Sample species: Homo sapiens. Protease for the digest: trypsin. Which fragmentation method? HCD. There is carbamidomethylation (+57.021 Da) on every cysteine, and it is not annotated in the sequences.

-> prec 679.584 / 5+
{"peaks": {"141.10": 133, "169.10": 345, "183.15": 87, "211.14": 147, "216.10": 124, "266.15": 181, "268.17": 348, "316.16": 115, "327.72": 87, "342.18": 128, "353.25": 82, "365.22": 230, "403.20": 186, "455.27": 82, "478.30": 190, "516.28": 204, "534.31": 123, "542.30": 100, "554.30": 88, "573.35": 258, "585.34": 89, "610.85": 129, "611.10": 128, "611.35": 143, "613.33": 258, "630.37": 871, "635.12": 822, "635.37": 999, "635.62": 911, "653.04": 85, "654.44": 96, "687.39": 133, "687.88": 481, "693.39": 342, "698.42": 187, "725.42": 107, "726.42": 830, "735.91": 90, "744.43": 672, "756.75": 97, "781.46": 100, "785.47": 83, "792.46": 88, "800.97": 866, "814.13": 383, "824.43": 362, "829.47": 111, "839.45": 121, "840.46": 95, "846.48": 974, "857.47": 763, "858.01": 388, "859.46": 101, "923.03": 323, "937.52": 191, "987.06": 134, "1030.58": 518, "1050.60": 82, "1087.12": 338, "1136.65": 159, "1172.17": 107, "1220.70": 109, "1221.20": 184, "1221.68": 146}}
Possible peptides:
1. LPAFSPLMPPAVISQMLLLDNPHKEPIRLR 98%
Modified residues: none
Elemental formula: C156H257N41O39S2
Calculated monoisotopic mass: 3392.8829 Da
Explained intensity: 63%
Cleavages seen: 18 of 29
Observed mass: 3392.884 Da
What each peak is:
| m/z | ion |
|---|---|
| 141.10 | int(PA-CO) |
| 169.10 | int(PA) |
| 183.15 | a2+ |
| 211.14 | b2+ |
| 216.10 | int(SQ) |
| 266.15 | int(PPA) |
| 268.17 | int(PAV) |
| 316.16 | int(PAF) |
| 327.72 | y5++ |
| 342.18 | int(PLM) |
| 365.22 | int(PPAV) |
| 403.20 | int(PAFS) |
| 478.30 | int(PPAVI) |
| 516.28 | b5+ |
| 534.31 | y13+++ |
| 573.35 | y9++ |
| 585.34 | a6+ |
| 613.33 | b6+ |
| 630.37 | y10++ |
| 654.44 | y5+ |
| 687.39 | y17+++ |
| 687.88 | y11++ |
| 698.42 | a7+ |
| 726.42 | b7+ |
| 735.91 | y12-NH3++ |
| 744.43 | y12++ |
| 792.46 | y13-NH3++ |
| 800.97 | y13++ |
| 814.13 | y21+++ |
| 839.45 | b8-H2O+ |
| 846.48 | y22+++ |
| 923.03 | y15++ |
| 987.06 | y16++ |
| 1030.58 | y17++ |
| 1087.12 | y18++ |
| 1136.65 | y19++ |
| 1172.17 | y20++ |
| 1220.70 | y21++ |
| 1221.20 | y21++ 13C |